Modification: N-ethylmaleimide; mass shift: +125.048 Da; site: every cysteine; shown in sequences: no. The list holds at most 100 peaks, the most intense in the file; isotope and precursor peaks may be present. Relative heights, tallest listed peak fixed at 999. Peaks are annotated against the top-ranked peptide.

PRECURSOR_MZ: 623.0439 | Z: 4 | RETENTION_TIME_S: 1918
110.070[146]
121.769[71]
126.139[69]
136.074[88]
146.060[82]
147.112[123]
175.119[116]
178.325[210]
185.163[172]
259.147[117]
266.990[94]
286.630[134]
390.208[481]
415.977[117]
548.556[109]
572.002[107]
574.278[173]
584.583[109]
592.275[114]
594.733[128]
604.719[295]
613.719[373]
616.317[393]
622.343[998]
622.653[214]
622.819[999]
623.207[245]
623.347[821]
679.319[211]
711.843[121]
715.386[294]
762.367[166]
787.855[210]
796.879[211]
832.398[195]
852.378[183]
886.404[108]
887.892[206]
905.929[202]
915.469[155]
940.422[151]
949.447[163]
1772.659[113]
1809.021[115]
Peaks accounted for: y1 175.119, y4 390.208, y5 592.275, y6 679.319, y15(2+) 787.855, y16(2+) 852.378, y17(2+) 887.892, b5 616.317, b6 715.386, b8 915.469, b13(2+) 711.843, b14(2+) 762.367, b17(2+) 905.929, b18(2+) 949.447, y5-H2O 574.278, b15-H2O(2+) 796.879, b16-H2O(2+) 832.398, b18-H2O(2+) 940.422, imm. H 110.070, imm. Y 136.074
Sequences that fit:
1. RQPYAVAENAGHQTSAESW[Oxidation]GTGR - toss-up, 40%
Measured neutral mass: 2488.146 Da

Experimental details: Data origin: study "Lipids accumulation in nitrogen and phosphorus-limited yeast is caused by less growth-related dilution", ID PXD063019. The study's record names Yarrowia lipolytica and Rhodotorula toruloides. Sample details: strain: IFO0880; material: cells; method: label-free data-dependent acquisition, Orbitrap Fusion Lumos. The proteins had been digested by trypsin. Fragmentation technique: HCD.